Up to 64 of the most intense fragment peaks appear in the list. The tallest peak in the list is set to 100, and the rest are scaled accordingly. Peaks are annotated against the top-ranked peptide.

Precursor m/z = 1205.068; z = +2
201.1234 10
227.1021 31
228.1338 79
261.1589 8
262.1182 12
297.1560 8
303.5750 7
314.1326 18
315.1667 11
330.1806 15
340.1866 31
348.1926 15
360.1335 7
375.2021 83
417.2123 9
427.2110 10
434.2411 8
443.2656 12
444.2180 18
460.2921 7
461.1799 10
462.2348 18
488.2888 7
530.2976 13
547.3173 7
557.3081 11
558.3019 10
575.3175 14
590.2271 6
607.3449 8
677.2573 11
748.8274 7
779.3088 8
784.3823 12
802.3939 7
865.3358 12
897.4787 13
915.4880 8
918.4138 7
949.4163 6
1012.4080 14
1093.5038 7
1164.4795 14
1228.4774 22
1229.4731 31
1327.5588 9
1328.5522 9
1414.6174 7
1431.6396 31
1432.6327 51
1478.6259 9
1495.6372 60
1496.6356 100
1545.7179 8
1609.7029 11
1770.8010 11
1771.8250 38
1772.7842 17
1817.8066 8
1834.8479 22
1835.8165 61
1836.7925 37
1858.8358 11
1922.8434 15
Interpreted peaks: 360.1335 y(3), 461.1799 y(4), 590.2271 y(5), 677.2573 y(6), 865.3358 y(8), 1012.4080 y(9), 1228.4774 y(11), 1327.5588 y(12), 1495.6372 y(14), 228.1338 b(2), 375.2021 b(3), 488.2888 b(4), 575.3175 b(5), 1164.4795 y(11)-CH4SO, 1431.6396 y(14)-CH4SO, 557.3081 b(5)-H2O, 784.3823 b(7)-NH3, 897.4787 b(8)-NH3, 460.2921 a(4), 314.1326 int(SPE), 330.1806 int(FLS-H2O), 340.1866 int(PEL), 348.1926 int(FLS), 462.2348 int(NFLS), 607.3449 int(PELPAV), 1229.4731 y(11) iso1, 1328.5522 y(12) iso1, 1432.6327 y(14)-CH4SO iso1, 1496.6356 y(14) iso1
ID: LNFLSPELPAVSEFSTSETM(ox)GH (confidence 98%)
Modifications: oxidation on M20
Calculated monoisotopic mass: 2408.1206 Da
Share of listed intensity explained: 60%
Cleavages seen: 13 of 21
Species: Bos taurus
Measured neutral mass: 2408.121 Da
Specificity: one end was not made by the enzyme
Order taken from the database: L1-N2, P6-L8, P9-A10, S12-E13, S15-T16, M20-H22

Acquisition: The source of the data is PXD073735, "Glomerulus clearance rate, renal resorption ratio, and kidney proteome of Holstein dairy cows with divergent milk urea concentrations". The material is from Bos taurus. The protein sample was treated with trypsin for digestion. The instrument used was Q Exactive HF.